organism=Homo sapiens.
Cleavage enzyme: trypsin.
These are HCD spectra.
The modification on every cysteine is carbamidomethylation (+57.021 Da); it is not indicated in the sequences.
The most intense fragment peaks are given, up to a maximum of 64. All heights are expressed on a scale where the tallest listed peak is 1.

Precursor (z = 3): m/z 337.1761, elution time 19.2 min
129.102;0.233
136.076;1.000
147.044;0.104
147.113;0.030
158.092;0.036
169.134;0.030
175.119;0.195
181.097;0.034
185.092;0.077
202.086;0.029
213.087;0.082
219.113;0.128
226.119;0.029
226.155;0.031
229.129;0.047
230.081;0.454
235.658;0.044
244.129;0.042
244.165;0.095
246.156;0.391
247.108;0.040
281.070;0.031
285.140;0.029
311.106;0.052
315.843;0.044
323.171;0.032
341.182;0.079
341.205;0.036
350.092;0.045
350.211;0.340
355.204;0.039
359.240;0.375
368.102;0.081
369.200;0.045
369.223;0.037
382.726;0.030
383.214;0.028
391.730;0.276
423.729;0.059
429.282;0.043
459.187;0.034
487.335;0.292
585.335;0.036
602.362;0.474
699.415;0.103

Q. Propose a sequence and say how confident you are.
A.
#1 YM(ox)PDKLAR 99%

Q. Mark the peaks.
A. 175.119 [y1], 246.156 [y2], 359.240 [y3], 487.335 [y4], 602.362 [y5], 699.415 [y6], 350.211 [y6^2], 423.729 [y7^2], 311.106 [b2], 158.092 [y1-17], 229.129 [y2-17], 235.658 [y4-17^2], 585.335 [y5-17], 341.205 [y6-18^2], 391.730 [y7-64^2], 247.108 [b2-64], 459.187 [b4-64], 315.843 [parent-64^3], 185.092 [internal PD-28], 213.087 [internal PD], 244.129 [internal DK], 341.182 [internal PDK], 136.076 [Y immonium]

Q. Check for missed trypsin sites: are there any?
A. The number of missed sites is 1: after K5.

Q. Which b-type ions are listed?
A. b2.

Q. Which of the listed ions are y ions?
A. y1, y2, y3, y4, y5, y6 and y7.